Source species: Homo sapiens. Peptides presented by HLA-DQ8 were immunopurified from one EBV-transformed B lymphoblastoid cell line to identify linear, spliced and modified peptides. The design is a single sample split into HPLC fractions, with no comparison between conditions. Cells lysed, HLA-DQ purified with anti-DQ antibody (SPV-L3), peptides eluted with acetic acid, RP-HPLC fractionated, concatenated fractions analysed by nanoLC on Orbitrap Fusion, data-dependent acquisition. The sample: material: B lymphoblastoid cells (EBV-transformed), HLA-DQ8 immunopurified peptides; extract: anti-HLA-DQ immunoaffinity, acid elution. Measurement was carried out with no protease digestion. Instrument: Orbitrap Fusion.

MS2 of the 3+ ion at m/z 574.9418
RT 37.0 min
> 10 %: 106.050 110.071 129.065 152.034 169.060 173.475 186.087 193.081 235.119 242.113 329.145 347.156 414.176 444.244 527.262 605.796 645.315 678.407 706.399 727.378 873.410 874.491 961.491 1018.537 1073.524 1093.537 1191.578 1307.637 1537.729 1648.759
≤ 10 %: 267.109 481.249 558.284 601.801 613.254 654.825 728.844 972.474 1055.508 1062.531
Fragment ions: 106.050 = y1; 193.081 = y2; 347.156 = y4; 613.254 = y6; 873.410 = y8; 972.474 = y9; 1073.524 = y10; 605.796 = y11^2; 1307.637 = y12; 1537.729 = y14; 186.087 = b2; 329.145 = y4-H2O; 1055.508 = y10-H2O; 645.315 = y12-H2O^2; 1648.759 = y15-NH3; 169.060 = b2-NH3; 1093.537 = b10-NH3; 728.844 = b13-NH3^2; 235.119 = int PH; 242.113 = int PGS; 267.109 = int HE; 414.176 = int FHE; 527.262 = int LFHE; 110.071 = imm(H)
Possible identities:
1) GQTEPHTVLFHEPGSS - high
Modified residues: none | Formula: C75H111N21O26 | Calculated monoisotopic mass: 1721.8009 Da | Bond coverage: 10 of 15 | Protein: Semaphorin-7A (SEMA7A, O75326) | Order taken from the database: G1-Q2, T3-E4, L9-F10, H11-E12, P13-G14